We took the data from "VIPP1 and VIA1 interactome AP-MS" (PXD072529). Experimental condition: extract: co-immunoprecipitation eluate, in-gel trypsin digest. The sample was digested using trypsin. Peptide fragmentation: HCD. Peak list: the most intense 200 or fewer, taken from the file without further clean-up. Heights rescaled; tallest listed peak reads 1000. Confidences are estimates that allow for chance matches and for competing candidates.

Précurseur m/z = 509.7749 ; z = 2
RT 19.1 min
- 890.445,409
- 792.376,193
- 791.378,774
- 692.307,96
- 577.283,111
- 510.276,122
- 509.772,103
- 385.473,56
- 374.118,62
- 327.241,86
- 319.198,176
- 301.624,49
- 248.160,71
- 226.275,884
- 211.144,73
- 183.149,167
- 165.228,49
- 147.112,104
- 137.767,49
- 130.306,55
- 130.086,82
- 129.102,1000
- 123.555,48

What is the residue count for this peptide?
It contains 9 residues.

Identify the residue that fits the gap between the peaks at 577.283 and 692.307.
Taking the difference yields 115.024, in agreement with aspartate (D), residue mass 115.027.

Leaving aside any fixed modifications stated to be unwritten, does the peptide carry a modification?
No, none.

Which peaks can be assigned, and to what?
147.112 = y1 +K | 248.160 = y2 +T | 319.198 = y3 +A | 577.283 = y5 +EE | 692.307 = y6 +D | 791.378 = y7 +V | 890.445 = y8 +V | 327.241 = b3 +KVV | 129.102 = y1-18 | 130.086 = y1-17 | 211.144 = b2-17 | 509.772 = precursor^2 | 374.118 = DEE internal | 510.276 = precursor^2 M+1 | 792.376 = y7 M+1

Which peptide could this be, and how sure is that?
* KVVDEEATK: 99%

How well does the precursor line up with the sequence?
Calculated m/z 509.7744 implies an error of +1.0 ppm.

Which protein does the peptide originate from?
Heat shock protein 90C (HSP90C, Q66T67, Chlamydomonas reinhardtii), residues 294 to 302.

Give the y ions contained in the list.
y1, y2, y3, y5, y6, y7 and y8.